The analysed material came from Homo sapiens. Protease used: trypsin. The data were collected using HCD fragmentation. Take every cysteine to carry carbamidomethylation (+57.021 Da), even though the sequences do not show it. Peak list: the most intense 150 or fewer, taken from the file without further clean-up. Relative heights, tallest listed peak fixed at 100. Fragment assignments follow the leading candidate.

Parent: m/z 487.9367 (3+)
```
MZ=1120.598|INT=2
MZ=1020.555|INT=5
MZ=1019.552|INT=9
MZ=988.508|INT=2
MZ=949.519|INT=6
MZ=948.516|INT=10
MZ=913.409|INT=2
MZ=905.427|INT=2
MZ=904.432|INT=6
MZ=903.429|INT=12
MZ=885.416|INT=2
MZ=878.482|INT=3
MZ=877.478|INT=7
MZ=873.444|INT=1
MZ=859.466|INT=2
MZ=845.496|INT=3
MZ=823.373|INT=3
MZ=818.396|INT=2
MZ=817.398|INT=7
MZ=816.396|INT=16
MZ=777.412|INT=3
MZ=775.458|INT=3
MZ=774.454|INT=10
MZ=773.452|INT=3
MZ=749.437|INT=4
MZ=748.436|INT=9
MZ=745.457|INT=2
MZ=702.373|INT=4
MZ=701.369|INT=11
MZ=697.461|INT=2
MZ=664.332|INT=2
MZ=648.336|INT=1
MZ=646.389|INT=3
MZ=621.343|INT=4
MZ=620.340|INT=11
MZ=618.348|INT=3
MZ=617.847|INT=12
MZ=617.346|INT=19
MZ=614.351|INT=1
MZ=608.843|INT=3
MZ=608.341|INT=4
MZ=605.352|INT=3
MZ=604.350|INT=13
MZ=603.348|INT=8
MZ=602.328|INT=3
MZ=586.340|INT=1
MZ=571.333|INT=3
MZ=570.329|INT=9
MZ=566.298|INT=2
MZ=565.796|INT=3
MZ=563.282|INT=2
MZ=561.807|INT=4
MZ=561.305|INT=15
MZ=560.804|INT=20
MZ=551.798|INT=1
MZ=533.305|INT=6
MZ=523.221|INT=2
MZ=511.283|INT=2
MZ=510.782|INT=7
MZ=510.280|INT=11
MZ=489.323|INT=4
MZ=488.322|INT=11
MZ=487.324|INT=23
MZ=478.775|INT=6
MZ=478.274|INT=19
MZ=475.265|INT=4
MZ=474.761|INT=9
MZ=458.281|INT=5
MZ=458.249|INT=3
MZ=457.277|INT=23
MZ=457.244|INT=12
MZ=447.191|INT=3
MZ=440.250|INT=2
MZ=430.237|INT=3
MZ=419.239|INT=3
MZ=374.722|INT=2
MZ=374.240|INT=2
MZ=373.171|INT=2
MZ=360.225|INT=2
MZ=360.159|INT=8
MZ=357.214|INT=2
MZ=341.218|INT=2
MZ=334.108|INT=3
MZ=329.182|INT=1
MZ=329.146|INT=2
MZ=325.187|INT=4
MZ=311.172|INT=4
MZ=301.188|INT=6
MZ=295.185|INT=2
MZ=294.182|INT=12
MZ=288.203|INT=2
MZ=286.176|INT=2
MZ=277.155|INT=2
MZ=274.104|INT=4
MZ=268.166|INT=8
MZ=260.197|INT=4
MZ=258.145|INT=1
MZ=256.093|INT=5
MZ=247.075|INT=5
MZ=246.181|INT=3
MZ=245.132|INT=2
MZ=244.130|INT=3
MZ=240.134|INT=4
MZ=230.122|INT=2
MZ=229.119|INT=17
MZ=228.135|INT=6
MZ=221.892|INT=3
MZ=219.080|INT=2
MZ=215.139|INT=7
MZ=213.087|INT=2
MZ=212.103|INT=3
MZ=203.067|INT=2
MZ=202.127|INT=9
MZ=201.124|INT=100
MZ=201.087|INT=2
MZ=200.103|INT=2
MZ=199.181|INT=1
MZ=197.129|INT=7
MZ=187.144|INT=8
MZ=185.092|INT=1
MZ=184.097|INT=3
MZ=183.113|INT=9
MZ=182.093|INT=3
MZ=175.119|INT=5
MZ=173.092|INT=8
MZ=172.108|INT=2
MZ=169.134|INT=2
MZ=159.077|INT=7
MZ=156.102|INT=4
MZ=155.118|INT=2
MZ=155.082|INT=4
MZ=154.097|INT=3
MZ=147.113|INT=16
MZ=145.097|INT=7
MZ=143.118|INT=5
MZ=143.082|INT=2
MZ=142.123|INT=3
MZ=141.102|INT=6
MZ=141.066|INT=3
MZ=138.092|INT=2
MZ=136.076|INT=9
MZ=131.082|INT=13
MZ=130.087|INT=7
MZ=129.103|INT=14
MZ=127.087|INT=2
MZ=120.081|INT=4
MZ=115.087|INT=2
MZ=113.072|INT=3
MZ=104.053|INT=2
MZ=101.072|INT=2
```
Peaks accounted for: 115.09 is int(AA-CO), 129.10 is y1-H2O, 130.09 is y1-NH3, 136.08 is Y immonium, 143.08 is int(AA), 145.10 is int(TA-CO), 147.11 is y1, 155.08 is int(TA-H2O), 173.09 is int(TA), 187.14 is int(LT-CO), 197.13 is int(LT-H2O), 201.09 is int(AE), 201.12 is a2, 202.13 is a2 isotope, 212.10 is int(PN), 215.14 is int(LT), 229.12 is b2, 230.12 is b2 isotope, 240.13 is int(EK-H2O), 244.13 is int(TAA), 246.18 is y2, 258.15 is int(EK), 268.17 is int(LTA-H2O), 286.18 is int(LTA), 311.17 is int(PNV), 329.18 is int(AEK), 357.21 is int(LTAA), 360.23 is y3, 373.17 is int(TAAE), 374.72 is y6++, 430.24 is y7-H2O++, 440.25 is y4-NH3, 457.28 is y4, 458.28 is y4 isotope, 474.76 is y8++, 475.27 is y8++ isotope, 510.28 is y9++, 510.78 is y9++ isotope, 511.28 is y9++ 2nd isotope, 551.80 is b10++, 560.80 is y10++, 561.31 is y10++ isotope, 561.81 is y10++ 2nd isotope, 608.34 is y11-H2O++, 608.84 is y11-H2O++ isotope, 617.35 is y11++, 617.85 is y11++ isotope, 618.35 is y11++ 2nd isotope, 620.34 is y5, 621.34 is y5 isotope, 748.44 is y6, 749.44 is y6 isotope, 859.47 is y7-H2O, 877.48 is y7, 878.48 is y7 isotope, 948.52 is y8, 949.52 is y8 isotope, 988.51 is b9-NH3, 1019.55 is y9, 1020.56 is y9 isotope, 1120.60 is y10
Proposed sequence: DLLTAAEKYPNVK
Match confidence: high, 99%
Mods: none; Chemical formula: C66H108N16O21; Precursor mass error: +0.5 ppm; Cleavages seen: 11 of 12; Species: Homo sapiens